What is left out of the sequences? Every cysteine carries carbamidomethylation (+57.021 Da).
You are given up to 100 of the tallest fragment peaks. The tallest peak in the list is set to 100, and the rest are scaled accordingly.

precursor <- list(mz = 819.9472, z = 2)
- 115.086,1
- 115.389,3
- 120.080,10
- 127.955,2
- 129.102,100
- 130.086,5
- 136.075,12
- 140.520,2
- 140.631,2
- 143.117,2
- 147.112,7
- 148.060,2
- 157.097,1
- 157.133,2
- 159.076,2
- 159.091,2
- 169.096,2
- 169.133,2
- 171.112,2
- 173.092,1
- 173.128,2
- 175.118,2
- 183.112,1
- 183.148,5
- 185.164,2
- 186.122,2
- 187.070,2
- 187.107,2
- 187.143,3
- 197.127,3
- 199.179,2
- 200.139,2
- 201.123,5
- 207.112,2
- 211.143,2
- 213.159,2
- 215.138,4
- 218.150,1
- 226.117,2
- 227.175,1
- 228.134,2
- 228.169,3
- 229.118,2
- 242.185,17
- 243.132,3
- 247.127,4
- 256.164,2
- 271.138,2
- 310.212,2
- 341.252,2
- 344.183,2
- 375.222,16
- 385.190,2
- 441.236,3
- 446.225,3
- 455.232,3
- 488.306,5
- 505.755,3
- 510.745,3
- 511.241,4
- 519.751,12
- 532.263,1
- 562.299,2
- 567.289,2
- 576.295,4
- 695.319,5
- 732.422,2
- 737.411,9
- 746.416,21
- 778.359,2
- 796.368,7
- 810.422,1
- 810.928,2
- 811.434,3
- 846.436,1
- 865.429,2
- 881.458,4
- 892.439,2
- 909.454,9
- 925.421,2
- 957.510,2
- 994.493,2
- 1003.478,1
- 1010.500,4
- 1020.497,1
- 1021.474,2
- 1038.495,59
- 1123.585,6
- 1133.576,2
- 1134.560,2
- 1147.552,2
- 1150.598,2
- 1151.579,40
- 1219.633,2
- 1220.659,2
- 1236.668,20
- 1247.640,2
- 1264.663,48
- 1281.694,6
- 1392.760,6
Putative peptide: NNRFYTIEILKVE, probability 99%
Molecular formula: C75H119N19O22
Error: +1.3 ppm
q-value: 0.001
Observed mass: 1637.880 Da
Fragment assignments:
y1: 148.060
y2: 247.127
y3: 375.222
y4: 488.306
b3: 385.190
b4: 532.263
b5: 695.319
b6: 796.368
b7: 909.454
b7^2: 455.232
b8: 1038.495
b8^2: 519.751
b9: 1151.579
b9^2: 576.295
b10: 1264.663
b11: 1392.760
b12^2: 746.416
y2-H2O: 229.118
b6-H2O: 778.359
b7-H2O^2: 446.225
b8-NH3: 1021.474
b8-H2O^2: 510.745
b8-NH3^2: 511.241
b9-H2O: 1133.576
b9-NH3: 1134.560
b9-H2O^2: 567.289
b10-NH3: 1247.640
b12-H2O^2: 737.411
a7: 881.458
a8: 1010.500
a9: 1123.585
a10: 1236.668
precursor-NH3^2: 811.434
int. TI-CO: 187.143
int. TI-H2O: 197.127
int. IL-CO: 199.179
int. TI: 215.138
int. IL: 227.175
int. KV: 228.169
int. LK: 242.185
int. IE: 243.132
int. LKV: 341.252
imm F: 120.080
imm Y: 136.075

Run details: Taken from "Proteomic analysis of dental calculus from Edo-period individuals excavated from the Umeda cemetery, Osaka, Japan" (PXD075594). Conditions of this sample: organism: Homo sapiens; material: dental calculus (archaeological). Protein cleavage by trypsin. Acquisition: HCD on Q Exactive Plus.